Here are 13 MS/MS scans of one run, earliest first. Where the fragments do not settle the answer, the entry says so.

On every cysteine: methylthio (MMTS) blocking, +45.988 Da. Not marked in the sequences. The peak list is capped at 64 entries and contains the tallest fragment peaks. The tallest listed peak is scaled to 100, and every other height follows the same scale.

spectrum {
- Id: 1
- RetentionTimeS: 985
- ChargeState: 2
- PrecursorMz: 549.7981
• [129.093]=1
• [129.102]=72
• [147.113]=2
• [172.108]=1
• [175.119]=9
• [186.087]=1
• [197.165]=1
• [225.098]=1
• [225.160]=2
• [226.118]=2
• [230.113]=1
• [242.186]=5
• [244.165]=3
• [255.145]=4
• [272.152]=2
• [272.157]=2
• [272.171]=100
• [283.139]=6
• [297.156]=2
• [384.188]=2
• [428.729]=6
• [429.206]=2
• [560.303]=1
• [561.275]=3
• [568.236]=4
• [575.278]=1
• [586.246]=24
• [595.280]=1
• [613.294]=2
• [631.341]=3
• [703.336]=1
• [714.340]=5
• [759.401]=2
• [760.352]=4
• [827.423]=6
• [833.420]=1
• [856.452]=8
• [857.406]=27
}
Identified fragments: 175.119 -> y1+, 272.171 -> y2+, 575.278 -> y5+, 703.336 -> y6+, 760.352 -> y7+, 857.406 -> y8+, 429.206 -> y8++, 242.186 -> b2+, 827.423 -> b8+, 255.145 -> y2-NH3+, 225.160 -> b2-NH3+, 186.087 -> internal GQ, 230.113 -> internal QT, 283.139 -> internal PGQ, 384.188 -> internal PGQT, 586.246 -> internal PGQTSD
Proposed sequence: IKPGQTSDPR [98%]
Molecular formula: C46H79N15O16
Precursor mass error: -1.2 ppm
Source protein: SART-1 family protein DOT2 (AXG93_4776s1070, A0A176VUA6)
Species: Marchantia polymorpha

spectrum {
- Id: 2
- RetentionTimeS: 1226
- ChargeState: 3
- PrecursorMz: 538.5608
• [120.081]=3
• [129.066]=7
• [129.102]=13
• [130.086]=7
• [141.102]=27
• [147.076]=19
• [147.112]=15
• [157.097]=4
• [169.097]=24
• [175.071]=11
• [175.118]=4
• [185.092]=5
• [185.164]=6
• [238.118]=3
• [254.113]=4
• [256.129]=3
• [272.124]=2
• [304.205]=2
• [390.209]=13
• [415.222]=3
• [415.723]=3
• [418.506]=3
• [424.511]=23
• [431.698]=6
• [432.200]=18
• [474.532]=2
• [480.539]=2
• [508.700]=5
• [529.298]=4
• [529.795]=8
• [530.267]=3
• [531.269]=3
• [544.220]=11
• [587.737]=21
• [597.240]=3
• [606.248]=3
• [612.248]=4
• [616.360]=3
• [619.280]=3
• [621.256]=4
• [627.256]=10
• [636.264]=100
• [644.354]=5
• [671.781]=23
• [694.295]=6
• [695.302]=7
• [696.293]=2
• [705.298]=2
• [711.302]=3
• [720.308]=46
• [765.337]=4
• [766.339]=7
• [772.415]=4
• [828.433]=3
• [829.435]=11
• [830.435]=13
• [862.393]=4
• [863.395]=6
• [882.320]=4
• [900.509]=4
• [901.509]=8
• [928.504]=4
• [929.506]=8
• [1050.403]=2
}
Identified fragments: 175.118 -> y1+, 390.209 -> y4+, 508.700 -> y12++, 544.220 -> y13++, 587.737 -> y14++, 636.264 -> y15++, 671.781 -> y16++, 720.308 -> y17++, 480.539 -> y17+++, 175.071 -> b2+, 272.124 -> b3+, 627.256 -> y15-H2O++, 711.302 -> y17-H2O++, 254.113 -> b3-H2O+, 147.076 -> a2+, 129.066 -> internal AG, 141.102 -> internal PA-CO, 157.097 -> internal SP-CO, 169.097 -> internal PA, 185.092 -> internal SP, 238.118 -> internal SPA-H2O, 256.129 -> internal SPA
Proposed sequence: SSPAPSAGSSGSGGDGASR + a sodium ion in place of a proton (+21.982 Da) (site open) [40%]

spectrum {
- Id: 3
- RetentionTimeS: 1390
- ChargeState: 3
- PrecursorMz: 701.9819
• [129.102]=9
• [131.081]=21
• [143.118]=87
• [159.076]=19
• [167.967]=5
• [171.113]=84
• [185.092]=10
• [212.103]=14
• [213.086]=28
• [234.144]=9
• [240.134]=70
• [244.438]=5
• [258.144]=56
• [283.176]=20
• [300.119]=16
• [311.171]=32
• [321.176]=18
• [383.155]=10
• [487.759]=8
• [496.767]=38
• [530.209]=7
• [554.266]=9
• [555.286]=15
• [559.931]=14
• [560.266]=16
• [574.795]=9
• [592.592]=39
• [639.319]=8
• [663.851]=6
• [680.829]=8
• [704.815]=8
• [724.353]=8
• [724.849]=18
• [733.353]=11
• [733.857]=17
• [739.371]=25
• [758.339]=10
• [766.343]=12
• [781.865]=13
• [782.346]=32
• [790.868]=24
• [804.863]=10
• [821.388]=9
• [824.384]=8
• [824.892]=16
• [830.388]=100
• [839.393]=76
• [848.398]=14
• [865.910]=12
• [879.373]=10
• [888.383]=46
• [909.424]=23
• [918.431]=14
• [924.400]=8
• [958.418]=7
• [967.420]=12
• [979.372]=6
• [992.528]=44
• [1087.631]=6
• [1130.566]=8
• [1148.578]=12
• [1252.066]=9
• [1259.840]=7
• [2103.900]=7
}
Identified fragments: 234.144 -> y2+, 321.176 -> y3+, 555.286 -> y5+, 739.371 -> y7+, 992.528 -> y9+, 496.767 -> y9++, 782.346 -> y14++, 888.383 -> y16++, 967.420 -> y18++, 171.113 -> b2+, 258.144 -> b3+, 129.102 -> y1-H2O+, 487.759 -> y9-H2O++, 1148.578 -> y11-H3PO4+, 574.795 -> y11-H3PO4++, 639.319 -> y12-H3PO4++, 733.353 -> y14-H3PO4++, 790.868 -> y15-H3PO4++, 839.393 -> y16-H3PO4++, 879.373 -> y16-H2O++, 918.431 -> y18-H3PO4++, 958.418 -> y18-H2O++, 240.134 -> b3-H2O+, 311.171 -> b4-H2O+, 143.118 -> a2+, 131.081 -> internal AS-CO, 159.076 -> internal AS, 185.092 -> internal PS, 213.086 -> internal PD, 300.119 -> internal PDS, 530.209 -> internal PDSTE, 733.857 -> y14-H3PO4++ isotope
Proposed sequence: VASAPDSTESS(ph)PRPSPHSSK [95%]
Molecular formula: C83H135N26O36P
Precursor mass error: -1.5 ppm

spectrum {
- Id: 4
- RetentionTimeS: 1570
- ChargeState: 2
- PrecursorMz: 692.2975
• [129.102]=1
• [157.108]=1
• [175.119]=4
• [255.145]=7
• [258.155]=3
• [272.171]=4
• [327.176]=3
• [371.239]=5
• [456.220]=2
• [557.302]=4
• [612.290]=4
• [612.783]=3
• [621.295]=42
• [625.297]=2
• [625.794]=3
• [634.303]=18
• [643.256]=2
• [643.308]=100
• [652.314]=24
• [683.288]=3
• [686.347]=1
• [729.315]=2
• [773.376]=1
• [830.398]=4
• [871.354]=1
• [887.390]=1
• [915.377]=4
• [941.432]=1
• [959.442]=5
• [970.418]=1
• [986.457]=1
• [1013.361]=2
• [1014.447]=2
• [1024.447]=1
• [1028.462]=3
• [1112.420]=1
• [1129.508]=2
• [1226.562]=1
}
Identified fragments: 175.119 -> y1+, 272.171 -> y2+, 371.239 -> y3+, 557.302 -> y5+, 686.347 -> y6+, 773.376 -> y7+, 830.398 -> y8+, 959.442 -> y9+, 258.155 -> b2+, 1013.361 -> b9+, 1112.420 -> b10+, 157.108 -> y1-H2O+, 255.145 -> y2-NH3+, 941.432 -> y9-H2O+, 1028.462 -> y10-H3PO4+, 1129.508 -> y11-H3PO4+, 327.176 -> b3-H3PO4+, 456.220 -> b4-H3PO4+, 729.315 -> b7-H3PO4+, 915.377 -> b9-H3PO4+, 1014.447 -> b10-H3PO4+, 643.308 -> p-H3PO4++, 683.288 -> p-H2O++
Proposed sequence: RTS(ph)EGSEGEVPR [99%]
Molecular formula: C51H87N18O25P
Precursor mass error: -1.7 ppm
Source protein: non-specific serine/threonine protein kinase (AXG93_2587s1380, A0A176WSA1)
Species: Marchantia polymorpha

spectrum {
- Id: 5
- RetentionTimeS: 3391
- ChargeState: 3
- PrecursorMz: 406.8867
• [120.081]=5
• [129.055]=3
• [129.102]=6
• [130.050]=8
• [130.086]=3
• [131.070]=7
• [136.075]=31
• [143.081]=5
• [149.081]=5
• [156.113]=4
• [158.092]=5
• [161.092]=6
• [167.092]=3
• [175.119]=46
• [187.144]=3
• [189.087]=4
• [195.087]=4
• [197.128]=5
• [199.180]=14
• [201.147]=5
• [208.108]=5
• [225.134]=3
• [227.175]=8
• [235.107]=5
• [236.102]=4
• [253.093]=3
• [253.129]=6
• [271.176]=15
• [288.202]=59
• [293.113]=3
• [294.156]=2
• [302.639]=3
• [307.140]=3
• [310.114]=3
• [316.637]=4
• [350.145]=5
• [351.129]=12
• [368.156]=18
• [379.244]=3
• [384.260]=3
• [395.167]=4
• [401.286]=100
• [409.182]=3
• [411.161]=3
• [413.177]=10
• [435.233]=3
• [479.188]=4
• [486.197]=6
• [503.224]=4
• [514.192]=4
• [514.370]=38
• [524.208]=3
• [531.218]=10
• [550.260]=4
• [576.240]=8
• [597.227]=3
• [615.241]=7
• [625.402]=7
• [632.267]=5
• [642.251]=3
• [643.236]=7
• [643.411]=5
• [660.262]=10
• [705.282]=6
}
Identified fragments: 175.119 -> y1+, 288.202 -> y2+, 401.286 -> y3+, 201.147 -> y3++, 514.370 -> y4+, 158.092 -> y1-NH3+, 271.176 -> y2-NH3+, 384.260 -> y3-NH3+, 199.180 -> internal LL-CO, 227.175 -> internal LL, 120.081 -> imm. F, 136.075 -> imm. Y
Proposed sequence: LDKFYLLLR plus a calcium ion in place of two protons (+37.947 Da), site not determined [90%]

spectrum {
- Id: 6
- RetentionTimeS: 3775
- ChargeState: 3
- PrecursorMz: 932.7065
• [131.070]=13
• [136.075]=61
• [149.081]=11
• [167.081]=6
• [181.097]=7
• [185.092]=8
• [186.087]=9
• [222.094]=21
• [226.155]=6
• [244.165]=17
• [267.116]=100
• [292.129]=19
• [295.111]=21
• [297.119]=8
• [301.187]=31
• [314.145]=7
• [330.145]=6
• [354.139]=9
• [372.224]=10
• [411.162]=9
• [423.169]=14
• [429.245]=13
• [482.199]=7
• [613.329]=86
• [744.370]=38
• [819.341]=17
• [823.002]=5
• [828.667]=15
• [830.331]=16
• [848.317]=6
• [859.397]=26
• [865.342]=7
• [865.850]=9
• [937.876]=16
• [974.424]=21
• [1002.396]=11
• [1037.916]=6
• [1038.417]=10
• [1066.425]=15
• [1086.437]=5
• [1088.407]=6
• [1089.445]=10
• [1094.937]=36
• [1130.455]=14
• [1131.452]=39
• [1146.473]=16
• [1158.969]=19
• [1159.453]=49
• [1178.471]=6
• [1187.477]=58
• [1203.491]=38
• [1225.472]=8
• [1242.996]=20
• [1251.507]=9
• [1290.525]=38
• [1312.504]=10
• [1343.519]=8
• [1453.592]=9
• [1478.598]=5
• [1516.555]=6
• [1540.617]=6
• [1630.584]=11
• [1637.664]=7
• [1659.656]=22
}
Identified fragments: none made
Proposed sequence: no peptide assigned

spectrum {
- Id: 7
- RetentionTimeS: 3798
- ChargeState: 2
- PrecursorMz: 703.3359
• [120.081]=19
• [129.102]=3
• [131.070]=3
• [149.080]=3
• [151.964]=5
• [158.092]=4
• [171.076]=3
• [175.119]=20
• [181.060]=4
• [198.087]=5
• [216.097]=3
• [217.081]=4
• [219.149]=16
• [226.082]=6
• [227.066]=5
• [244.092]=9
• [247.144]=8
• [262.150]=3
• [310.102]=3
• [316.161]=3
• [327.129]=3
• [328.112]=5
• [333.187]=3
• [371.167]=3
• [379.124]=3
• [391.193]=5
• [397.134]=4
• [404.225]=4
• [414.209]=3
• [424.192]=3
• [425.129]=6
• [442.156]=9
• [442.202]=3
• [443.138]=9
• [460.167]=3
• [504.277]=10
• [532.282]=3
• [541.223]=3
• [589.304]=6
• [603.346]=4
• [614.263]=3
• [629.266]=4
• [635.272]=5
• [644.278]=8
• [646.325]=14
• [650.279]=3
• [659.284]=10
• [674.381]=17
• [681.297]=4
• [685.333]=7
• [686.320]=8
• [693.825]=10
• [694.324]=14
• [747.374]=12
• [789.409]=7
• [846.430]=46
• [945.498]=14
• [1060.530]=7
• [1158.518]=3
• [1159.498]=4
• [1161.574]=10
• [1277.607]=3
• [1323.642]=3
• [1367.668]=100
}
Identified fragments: 175.119 -> y1+, 391.193 -> y3+, 504.277 -> y4+, 603.346 -> y5+, 674.381 -> y6+, 789.409 -> y7+, 846.430 -> y8+, 945.498 -> y9+, 1060.530 -> y10+, 1161.574 -> y11+, 244.092 -> b2+, 460.167 -> b4+, 158.092 -> y1-NH3+, 226.082 -> b2-H2O+, 227.066 -> b2-NH3+, 327.129 -> b3-H2O+, 328.112 -> b3-NH3+, 442.156 -> b4-H2O+, 443.138 -> b4-NH3+, 541.223 -> b5-H2O+, 216.097 -> a2+, 693.825 -> p-H2O++, 694.324 -> p-NH3++, 217.081 -> internal DT
Proposed sequence: QDTDVGDAVLSER isolated at M+1 [99%]
Molecular formula: C56H93N17O25

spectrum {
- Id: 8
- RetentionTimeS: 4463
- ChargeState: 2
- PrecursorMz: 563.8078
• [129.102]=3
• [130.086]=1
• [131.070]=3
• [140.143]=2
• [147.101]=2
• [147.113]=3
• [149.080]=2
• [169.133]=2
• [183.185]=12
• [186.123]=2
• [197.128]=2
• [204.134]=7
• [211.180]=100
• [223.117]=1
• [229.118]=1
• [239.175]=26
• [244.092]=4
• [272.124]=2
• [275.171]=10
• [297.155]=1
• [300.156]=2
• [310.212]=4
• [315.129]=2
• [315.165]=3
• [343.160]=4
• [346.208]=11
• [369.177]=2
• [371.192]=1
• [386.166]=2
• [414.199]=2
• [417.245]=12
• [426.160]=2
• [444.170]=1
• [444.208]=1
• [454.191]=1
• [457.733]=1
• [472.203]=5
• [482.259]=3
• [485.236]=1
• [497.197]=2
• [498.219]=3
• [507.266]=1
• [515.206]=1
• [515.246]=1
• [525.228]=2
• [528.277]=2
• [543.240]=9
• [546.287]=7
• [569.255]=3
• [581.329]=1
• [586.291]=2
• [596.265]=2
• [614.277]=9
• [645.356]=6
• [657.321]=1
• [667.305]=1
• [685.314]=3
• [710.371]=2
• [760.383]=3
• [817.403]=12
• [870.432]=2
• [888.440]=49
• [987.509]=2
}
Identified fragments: 147.113 -> y1+, 204.134 -> y2+, 275.171 -> y3+, 346.208 -> y4+, 417.245 -> y5+, 546.287 -> y6+, 645.356 -> y7+, 760.383 -> y8+, 817.403 -> y9+, 888.440 -> y10+, 987.509 -> y11+, 239.175 -> b2+, 310.212 -> b3+, 482.259 -> b5+, 581.329 -> b6+, 710.371 -> b7+, 129.102 -> y1-H2O+, 130.086 -> y1-NH3+, 186.123 -> y2-H2O+, 528.277 -> y6-H2O+, 870.432 -> y10-H2O+, 211.180 -> a2+, 229.118 -> internal VE, 244.092 -> internal AGD, 272.124 -> internal GDV, 300.156 -> internal VEA, 343.160 -> internal VAGD, 371.192 -> internal VEAA
Proposed sequence: (+26)-IVAGDVEAAAGK [85%]
Precursor mass error: -1.7 ppm

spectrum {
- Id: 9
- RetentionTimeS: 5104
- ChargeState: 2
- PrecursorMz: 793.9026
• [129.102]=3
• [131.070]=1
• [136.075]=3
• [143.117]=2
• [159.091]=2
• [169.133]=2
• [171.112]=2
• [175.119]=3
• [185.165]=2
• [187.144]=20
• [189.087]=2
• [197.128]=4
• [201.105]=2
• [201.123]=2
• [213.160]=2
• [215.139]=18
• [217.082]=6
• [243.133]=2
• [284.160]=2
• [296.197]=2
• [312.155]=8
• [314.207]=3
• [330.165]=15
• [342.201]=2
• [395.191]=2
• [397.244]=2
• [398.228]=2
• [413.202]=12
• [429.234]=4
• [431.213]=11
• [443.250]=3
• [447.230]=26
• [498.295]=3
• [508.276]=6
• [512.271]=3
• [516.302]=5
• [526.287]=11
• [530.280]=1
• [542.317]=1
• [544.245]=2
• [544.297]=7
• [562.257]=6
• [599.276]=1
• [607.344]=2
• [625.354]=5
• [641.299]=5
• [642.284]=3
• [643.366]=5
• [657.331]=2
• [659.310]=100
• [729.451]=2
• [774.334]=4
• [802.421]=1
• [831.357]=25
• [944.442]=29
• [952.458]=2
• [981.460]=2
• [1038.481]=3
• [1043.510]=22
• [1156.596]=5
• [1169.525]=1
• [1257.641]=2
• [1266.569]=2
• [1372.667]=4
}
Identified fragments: 175.119 -> y1+, 447.230 -> y5+, 562.257 -> y6+, 659.310 -> y7+, 774.334 -> y8+, 831.357 -> y9+, 944.442 -> y10+, 1043.510 -> y11+, 1156.596 -> y12+, 1257.641 -> y13+, 1372.667 -> y14+, 215.139 -> b2+, 330.165 -> b3+, 431.213 -> b4+, 544.297 -> b5+, 643.366 -> b6+, 544.245 -> y6-H2O+, 641.299 -> y7-H2O+, 642.284 -> y7-NH3+, 197.128 -> b2-H2O+, 312.155 -> b3-H2O+, 413.202 -> b4-H2O+, 526.287 -> b5-H2O+, 625.354 -> b6-H2O+, 187.144 -> a2+, 516.302 -> a5+, 143.117 -> internal LG-CO, 171.112 -> internal LG, 185.165 -> internal LV-CO, 189.087 -> internal DT-CO, 213.160 -> internal LV, 217.082 -> internal DT, 296.197 -> internal TLV-H2O, 314.207 -> internal TLV, 429.234 -> internal DTLV, 443.250 -> internal LDTL
Proposed sequence: TLDTLVLGDPN(deam)GSAGR [99%]
Molecular formula: C66H111N19O26
Precursor mass error: -2.6 ppm

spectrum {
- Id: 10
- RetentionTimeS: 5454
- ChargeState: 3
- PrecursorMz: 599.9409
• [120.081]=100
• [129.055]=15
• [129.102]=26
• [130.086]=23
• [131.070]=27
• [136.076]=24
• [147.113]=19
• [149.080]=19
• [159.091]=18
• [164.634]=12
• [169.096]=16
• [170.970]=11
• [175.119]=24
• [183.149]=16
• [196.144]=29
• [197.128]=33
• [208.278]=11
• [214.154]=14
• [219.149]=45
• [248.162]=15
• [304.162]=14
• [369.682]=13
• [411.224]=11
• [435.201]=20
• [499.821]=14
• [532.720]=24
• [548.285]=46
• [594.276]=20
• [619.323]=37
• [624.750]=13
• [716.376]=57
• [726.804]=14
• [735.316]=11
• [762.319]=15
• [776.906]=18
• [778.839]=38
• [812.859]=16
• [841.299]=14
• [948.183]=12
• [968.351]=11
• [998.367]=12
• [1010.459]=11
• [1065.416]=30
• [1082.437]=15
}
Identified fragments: 175.119 -> y1+, 304.162 -> y2+, 435.201 -> y3+, 548.285 -> y4+, 619.323 -> y5+, 716.376 -> y6+, 735.316 -> y12++, 778.839 -> y13++, 1082.437 -> b9+, 726.804 -> y12-NH3++, 1065.416 -> b9-NH3+, 214.154 -> a2+
Proposed sequence: QLSQMLDEDPALMER with a sodium ion in place of a proton (+21.982 Da) (unlocalised) [90%]

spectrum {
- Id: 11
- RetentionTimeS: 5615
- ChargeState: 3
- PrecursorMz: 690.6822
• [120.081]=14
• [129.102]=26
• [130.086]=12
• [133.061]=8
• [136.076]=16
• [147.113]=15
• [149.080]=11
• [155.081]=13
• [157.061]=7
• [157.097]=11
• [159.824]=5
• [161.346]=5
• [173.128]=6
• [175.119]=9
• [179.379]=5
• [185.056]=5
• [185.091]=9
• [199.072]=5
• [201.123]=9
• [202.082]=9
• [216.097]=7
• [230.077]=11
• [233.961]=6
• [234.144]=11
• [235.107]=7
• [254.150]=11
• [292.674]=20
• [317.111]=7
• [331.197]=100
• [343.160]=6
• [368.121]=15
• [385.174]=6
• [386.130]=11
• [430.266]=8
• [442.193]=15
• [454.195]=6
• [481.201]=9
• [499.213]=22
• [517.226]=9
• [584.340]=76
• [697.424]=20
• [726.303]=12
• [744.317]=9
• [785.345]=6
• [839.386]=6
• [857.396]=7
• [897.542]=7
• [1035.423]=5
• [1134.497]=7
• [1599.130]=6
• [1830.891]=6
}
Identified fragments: 147.113 -> y1+, 234.144 -> y2+, 331.197 -> y3+, 430.266 -> y4+, 584.340 -> y6+, 292.674 -> y6++, 697.424 -> y7+, 897.542 -> y9+, 230.077 -> b2+, 317.111 -> b3+, 517.226 -> b5+, 129.102 -> y1-H2O+, 130.086 -> y1-NH3+, 157.097 -> y3-H2O++, 386.130 -> b4-H2O+, 499.213 -> b5-H2O+, 202.082 -> a2+, 155.081 -> internal PG, 173.128 -> internal SI-CO, 185.091 -> internal PS, 201.123 -> internal SI, 216.097 -> internal TN, 254.150 -> internal PGV, 442.193 -> internal PSAGE
Proposed sequence: N(deam)NSSIPSAGETNSLLPGVPSK [65%] / NN(deam)SSIPSAGETNSLLPGVPSK [35%]
The fragments leave the site open.

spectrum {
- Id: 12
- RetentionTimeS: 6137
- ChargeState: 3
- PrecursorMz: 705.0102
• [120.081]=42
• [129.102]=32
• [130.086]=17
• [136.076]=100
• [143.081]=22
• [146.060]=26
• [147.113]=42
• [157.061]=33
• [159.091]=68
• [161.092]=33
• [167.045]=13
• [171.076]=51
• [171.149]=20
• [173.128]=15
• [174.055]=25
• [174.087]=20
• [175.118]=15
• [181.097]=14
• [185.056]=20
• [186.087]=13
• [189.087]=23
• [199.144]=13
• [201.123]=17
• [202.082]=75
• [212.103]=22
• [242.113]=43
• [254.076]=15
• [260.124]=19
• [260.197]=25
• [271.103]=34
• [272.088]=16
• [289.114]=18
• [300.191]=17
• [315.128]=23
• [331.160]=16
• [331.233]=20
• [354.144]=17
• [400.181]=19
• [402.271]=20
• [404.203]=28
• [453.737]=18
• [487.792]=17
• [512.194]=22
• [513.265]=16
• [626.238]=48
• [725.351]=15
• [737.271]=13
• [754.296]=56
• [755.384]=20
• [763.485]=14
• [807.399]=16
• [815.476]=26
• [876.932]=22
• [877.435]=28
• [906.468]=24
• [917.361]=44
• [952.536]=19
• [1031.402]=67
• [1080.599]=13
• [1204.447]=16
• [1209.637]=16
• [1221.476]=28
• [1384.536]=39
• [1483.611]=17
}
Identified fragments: 147.113 -> y1+, 260.197 -> y2+, 331.233 -> y3+, 402.271 -> y4+, 815.476 -> y7+, 952.536 -> y8+, 1080.599 -> y9+, 1209.637 -> y10+, 755.384 -> y12++, 876.932 -> y14++, 202.082 -> b2+, 289.114 -> b3+, 1483.611 -> b12+, 129.102 -> y1-H2O+, 130.086 -> y1-NH3+, 185.056 -> b2-NH3+, 271.103 -> b3-H2O+, 272.088 -> b3-NH3+, 174.087 -> a2+, 159.091 -> imm. W, 877.435 -> y14++ isotope
Proposed sequence: SNSAGWNWEQHWQVAALK isolated at M+1 [90%]
Molecular formula: C96H134N28O27

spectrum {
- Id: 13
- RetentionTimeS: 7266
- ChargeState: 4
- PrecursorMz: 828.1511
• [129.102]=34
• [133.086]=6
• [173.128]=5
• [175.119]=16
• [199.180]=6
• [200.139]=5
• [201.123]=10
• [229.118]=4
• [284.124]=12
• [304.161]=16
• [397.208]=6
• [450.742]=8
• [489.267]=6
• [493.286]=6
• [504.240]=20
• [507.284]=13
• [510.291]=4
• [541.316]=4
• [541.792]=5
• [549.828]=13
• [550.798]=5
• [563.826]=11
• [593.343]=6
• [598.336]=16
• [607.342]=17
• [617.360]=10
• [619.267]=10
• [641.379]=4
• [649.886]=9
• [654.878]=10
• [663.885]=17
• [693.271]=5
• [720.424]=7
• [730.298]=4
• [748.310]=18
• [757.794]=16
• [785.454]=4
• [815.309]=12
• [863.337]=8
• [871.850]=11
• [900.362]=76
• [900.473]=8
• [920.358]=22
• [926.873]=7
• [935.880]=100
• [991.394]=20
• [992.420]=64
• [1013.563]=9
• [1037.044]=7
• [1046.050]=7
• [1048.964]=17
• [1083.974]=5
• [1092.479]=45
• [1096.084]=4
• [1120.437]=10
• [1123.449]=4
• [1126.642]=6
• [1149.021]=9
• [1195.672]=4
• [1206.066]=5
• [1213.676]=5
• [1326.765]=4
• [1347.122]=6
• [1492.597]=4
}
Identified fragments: 175.119 -> y1+, 304.161 -> y2+, 504.240 -> y4+, 619.267 -> y5+, 748.310 -> y6+, 863.337 -> y7+, 920.358 -> y8+, 991.394 -> y9+, 1120.437 -> y10+, 1492.597 -> y14+, 815.309 -> y15++, 871.850 -> y16++, 900.362 -> y17++, 935.880 -> y18++, 992.420 -> y19++, 1048.964 -> y20++, 1092.479 -> y21++, 1149.021 -> y22++, 1347.122 -> y26++, 200.139 -> b2+, 489.267 -> b5+, 617.360 -> b6+, 785.454 -> b8+, 900.473 -> b9+, 450.742 -> b9++, 1013.563 -> b10+, 507.284 -> b10++, 1126.642 -> b11+, 563.826 -> b11++, 1213.676 -> b12+, 607.342 -> b12++, 1326.765 -> b13+, 663.885 -> b13++, 720.424 -> b14++, 1046.050 -> b21++, 730.298 -> y6-H2O+, 926.873 -> y18-H2O++, 1083.974 -> y21-NH3++, 1195.672 -> b12-H2O+, 598.336 -> b12-H2O++, 654.878 -> b13-H2O++, 1037.044 -> b21-H2O++, 173.128 -> internal LS-CO, 201.123 -> internal LS, 229.118 -> internal DL, 284.124 -> internal PAD, 397.208 -> internal PADL, 510.291 -> internal PADLL
Proposed sequence: KATSTKPADLLSLLAGLDEGSVEAGDEDAEER with a sodium ion in place of a proton (+21.982 Da); the site is not settled [90%]

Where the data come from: The origin of the sample is Marchantia polymorpha. Enzyme: trypsin. Measured on Orbitrap Exploris 480 (HCD).